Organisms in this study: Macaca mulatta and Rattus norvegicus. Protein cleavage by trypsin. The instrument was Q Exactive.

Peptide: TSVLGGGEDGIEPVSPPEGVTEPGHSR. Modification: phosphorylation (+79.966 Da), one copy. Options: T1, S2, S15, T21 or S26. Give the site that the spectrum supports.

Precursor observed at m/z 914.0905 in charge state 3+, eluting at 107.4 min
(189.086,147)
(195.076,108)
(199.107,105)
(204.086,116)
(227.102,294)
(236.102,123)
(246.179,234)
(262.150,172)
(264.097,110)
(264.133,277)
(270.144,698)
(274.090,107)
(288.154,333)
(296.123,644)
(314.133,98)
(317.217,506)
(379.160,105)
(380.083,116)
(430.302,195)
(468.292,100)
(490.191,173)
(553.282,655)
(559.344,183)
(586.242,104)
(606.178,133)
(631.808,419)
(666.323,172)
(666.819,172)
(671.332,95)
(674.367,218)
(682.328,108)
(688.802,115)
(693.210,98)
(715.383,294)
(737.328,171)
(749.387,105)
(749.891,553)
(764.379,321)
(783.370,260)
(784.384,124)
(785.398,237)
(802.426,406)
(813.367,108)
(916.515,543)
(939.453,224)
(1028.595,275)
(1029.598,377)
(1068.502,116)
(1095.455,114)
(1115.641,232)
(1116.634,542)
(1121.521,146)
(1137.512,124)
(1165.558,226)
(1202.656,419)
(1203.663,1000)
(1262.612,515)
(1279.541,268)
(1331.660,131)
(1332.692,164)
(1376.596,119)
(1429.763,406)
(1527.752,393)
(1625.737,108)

site: S15 | peptide: TSVLGGGEDGIEPVS(+79.97)PPEGVTEPGHSR. y12 2+ at 631.808, y7 at 783.370 and y12 at 1262.612 will fit S15 but will not fit T21. Evidence: y5 at 553.282, y12 2+ at 631.808 and y12 at 1262.612. Fits S15. Does not fit S26. Ion(s) b2 at 189.086, b3 at 288.154 and y15 2+ at 813.367: match for S15, no match for S2.

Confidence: 99%
Matched peaks: b2 (189.09), y2 (262.15), b3-H2O (270.14), b3 (288.15), y5 (553.28), y12 2+ (631.81), y13-H3PO4 2+ (666.32), y13-H3PO4 2+ M+1 (666.82), y6 (682.33), y15-H3PO4 2+ (764.38), y7 (783.37), y15 2+ (813.37), y9 (939.45), y10 (1068.50), y23-H3PO4 2+ (1121.52), y11 (1165.56), y12 (1262.61), y15-H3PO4 (1527.75), y15 (1625.74)